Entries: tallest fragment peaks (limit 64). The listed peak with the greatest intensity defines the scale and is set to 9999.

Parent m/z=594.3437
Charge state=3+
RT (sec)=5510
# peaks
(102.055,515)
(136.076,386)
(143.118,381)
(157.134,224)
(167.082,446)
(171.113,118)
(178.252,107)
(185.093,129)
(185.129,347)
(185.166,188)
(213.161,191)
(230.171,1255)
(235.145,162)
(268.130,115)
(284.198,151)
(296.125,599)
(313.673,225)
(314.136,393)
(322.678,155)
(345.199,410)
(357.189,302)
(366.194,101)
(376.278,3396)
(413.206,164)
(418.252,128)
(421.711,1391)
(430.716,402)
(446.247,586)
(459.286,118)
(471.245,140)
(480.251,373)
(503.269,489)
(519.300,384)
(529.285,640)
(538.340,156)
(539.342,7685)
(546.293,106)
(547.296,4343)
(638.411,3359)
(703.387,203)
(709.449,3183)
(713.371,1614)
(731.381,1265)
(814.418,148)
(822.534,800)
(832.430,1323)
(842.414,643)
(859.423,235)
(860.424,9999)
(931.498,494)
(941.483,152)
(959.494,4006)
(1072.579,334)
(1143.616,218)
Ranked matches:
* [TMT6plex]-DTTPSQ[Deamidated]VLAVYK[TMT6plex], high, 99%
Modifications: a TMT 6/10/11-plex tag on the N-terminus, deamidation on Q6 and a TMT 6/10/11-plex tag on K12 | Calculated monoisotopic mass: 1780.0024 Da | Intensity explained: 91% | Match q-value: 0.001 | Species: Desulfitobacterium hafniense | Observed mass: 1780.009 Da | Order taken from the database: P4-S5
Assignments:
136.076 → immonium Y
143.118 → AV-CO internal
157.134 → LA-CO internal
167.082 → PS-H2O internal
171.113 → AV internal
185.093 → PS internal
185.129 → LA internal
185.166 → VL-CO internal
213.161 → VL internal
230.171 → cleaved tag
284.198 → VLA internal
296.125 → PSQ[Deamidated]-H2O internal
314.136 → PSQ[Deamidated] internal
345.199 → b1
376.278 → y1
413.206 → PSQ[Deamidated]V internal
418.252 → a2
446.247 → b2
519.300 → a3
529.285 → b3-H2O
539.342 → y2
547.296 → b3
638.411 → y3
703.387 → a5
709.449 → y4
713.371 → b5-H2O
731.381 → b5
822.534 → y5
832.430 → a6
842.414 → b6-H2O
860.424 → b6
931.498 → a7
941.483 → b7-H2O
959.494 → b7
1072.579 → b8
1143.616 → b9

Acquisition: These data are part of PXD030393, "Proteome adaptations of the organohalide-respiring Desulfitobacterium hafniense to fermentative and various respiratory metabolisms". Sample from Desulfitobacterium hafniense DCB-2. Sample details: strain: DCB-2; material: cells; extract: OFF-Gel peptide fraction; fraction: 01. The proteins had been digested by trypsin. The spectra come from Orbitrap Fusion Lumos, and fragmentation was by HCD.